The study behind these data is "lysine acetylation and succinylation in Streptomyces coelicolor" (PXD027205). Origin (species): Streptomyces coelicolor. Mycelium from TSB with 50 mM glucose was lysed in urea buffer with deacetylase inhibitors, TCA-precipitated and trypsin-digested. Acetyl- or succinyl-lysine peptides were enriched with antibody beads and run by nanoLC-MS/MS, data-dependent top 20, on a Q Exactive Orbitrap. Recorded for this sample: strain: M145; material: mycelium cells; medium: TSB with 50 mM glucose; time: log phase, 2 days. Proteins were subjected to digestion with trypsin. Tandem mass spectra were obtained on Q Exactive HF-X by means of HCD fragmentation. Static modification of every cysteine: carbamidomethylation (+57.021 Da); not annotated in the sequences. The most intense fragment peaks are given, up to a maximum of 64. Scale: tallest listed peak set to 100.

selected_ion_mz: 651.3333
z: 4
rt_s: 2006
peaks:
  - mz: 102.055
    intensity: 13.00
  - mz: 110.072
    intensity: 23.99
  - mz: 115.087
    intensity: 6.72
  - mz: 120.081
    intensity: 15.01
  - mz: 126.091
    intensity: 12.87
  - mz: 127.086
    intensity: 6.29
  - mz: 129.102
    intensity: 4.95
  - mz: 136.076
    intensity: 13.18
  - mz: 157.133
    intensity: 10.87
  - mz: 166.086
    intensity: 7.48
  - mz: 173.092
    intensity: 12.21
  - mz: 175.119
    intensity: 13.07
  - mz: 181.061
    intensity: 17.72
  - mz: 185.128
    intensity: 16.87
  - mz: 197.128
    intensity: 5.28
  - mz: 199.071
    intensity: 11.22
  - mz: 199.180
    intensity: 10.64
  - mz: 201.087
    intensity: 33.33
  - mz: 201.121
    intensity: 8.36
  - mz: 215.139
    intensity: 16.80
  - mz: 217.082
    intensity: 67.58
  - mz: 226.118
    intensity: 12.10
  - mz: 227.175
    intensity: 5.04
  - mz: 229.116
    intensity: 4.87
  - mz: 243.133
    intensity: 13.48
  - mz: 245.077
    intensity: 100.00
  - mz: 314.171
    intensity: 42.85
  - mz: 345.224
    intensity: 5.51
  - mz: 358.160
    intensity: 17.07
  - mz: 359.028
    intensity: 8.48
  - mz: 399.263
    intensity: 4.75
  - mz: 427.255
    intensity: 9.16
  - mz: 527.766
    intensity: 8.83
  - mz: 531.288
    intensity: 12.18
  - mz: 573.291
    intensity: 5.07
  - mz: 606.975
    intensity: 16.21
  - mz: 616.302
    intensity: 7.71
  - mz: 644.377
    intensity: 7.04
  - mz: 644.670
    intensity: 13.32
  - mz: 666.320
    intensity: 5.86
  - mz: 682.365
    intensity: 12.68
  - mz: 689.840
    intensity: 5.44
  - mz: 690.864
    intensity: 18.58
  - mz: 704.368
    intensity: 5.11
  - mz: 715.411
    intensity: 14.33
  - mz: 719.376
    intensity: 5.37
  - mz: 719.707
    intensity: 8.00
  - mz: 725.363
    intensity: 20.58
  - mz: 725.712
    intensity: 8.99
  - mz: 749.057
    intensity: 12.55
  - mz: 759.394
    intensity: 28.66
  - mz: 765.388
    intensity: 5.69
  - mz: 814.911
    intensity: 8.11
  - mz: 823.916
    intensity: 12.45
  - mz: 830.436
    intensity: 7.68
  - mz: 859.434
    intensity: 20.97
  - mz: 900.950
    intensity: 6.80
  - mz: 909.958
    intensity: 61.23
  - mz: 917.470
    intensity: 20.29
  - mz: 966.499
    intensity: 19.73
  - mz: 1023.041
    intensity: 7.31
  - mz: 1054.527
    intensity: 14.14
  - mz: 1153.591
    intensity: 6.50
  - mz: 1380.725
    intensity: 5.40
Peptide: DEIAELITAEHGK[+42.0106]VHSDALGEVAR [very high, 99%]
Precursor mass error: +0.2 ppm
Share of listed intensity explained: 83%
Protein's organism: Streptomyces coelicolor
Measured neutral mass: 2601.304 Da
Order not shown by the fragments: D1-E2, A4-E5, G12-K13, G20-E21, V22-A23
Matched peaks:
175.119 y1 +R
345.224 y3 +VA
531.288 y5 +GE
644.377 y6 +L
715.411 y7 +A
830.436 y8 +D
917.470 y9 +S
1054.527 y10 +H
527.766 y10²⁺
1153.591 y11 +V
1380.725 y13 +GK[+42.0106]
690.864 y13²⁺
759.394 y14²⁺ +H
823.916 y15²⁺ +E
859.434 y16²⁺ +A
573.291 y16³⁺
909.958 y17²⁺ +T
606.975 y17³⁺
966.499 y18²⁺ +I
644.670 y18³⁺
1023.041 y19²⁺ +L
682.365 y19³⁺
749.057 y21³⁺ +AE
245.077 b2 +DE
358.160 b3 +I
725.363 b13²⁺
814.911 y15-H2O²⁺
900.950 y17-H2O²⁺
217.082 a2
157.133 internal IA-CO
173.092 internal TA
185.128 internal IA
197.128 internal IT-H2O
199.180 internal LI-CO
201.087 internal AE
201.121 internal EV-CO
215.139 internal IT
227.175 internal LI
229.116 internal EV
243.133 internal EI
314.171 internal EIA
427.255 internal IAEL
102.055 E immonium
110.072 H immonium
126.091 K(ac)-NH3 immonium